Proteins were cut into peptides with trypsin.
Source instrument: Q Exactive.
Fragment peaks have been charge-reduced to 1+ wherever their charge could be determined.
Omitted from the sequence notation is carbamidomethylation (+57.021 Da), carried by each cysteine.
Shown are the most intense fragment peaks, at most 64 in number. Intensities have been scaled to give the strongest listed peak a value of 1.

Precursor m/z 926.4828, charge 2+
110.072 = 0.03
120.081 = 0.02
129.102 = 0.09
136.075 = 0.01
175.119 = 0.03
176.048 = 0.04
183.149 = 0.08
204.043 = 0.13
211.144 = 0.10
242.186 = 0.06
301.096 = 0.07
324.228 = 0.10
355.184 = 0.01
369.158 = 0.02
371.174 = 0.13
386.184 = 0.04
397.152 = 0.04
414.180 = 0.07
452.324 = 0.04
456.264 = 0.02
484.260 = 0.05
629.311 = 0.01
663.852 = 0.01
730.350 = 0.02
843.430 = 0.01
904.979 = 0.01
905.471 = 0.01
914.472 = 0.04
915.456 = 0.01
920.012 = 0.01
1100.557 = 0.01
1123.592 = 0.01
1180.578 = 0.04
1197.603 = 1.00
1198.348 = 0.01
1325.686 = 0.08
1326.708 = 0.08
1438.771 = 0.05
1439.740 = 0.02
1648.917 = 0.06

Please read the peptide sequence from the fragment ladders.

Precursor: m/z 926.4828; charge: 2+; neutral mass: 1850.951 Da.

y series, read from the C-terminus, starting from water plus a proton (19.018):
y1 175.119: +156.101 = R
y 730.350: +555.231 = a stretch that the mass alone does not identify
y 843.430: +113.080 = L/I
y 914.472: +71.042 = A
y 1100.557: +186.085 = W
y 1197.603: +97.046 = P
y 1325.686: +128.083 = K
y 1438.771: +113.085 = L/I
y 1648.917: +210.146 = maybe L/I + P; order not shown
Step from the final y ion to the whole peptide (MH+): 203.04 = C(+57.02) with the terminal +43.01

Here is the b series, read from the N-terminus and starting from a proton (1.007):
b1 204.043: +203.036 = C(+57.02) with the terminal +43.01
b2 301.096: +97.053 = P
b3 414.180: +113.084 = L/I

So far the sequence reads [Carbamyl]-CPLLKPWAL[555.231 Da]R, with masses in place of the unread parts. Leu and Ile weigh the same, so both are written L.

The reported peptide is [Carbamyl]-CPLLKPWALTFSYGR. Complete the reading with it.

TFSYG accounts for the 555.231 gap (calc. 555.233).
Its calculated mass is 1850.950 Da, and the precursor gives 1850.951.

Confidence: fairly high, 90%
Ions assigned:
120.081,immonium F
136.075,immonium Y
175.119,y1
176.048,a1
183.149,PL-CO internal
204.043,b1
211.144,PL internal
242.186,LK internal
301.096,b2
324.228,PLL internal
386.184,a3
414.180,b3
452.324,PLLK internal
730.350,y6
843.430,y7
914.472,y8
1100.557,y9
1180.578,y10-NH3
1197.603,y10
1325.686,y11
1438.771,y12
1439.740,b12-H2O
1648.917,y14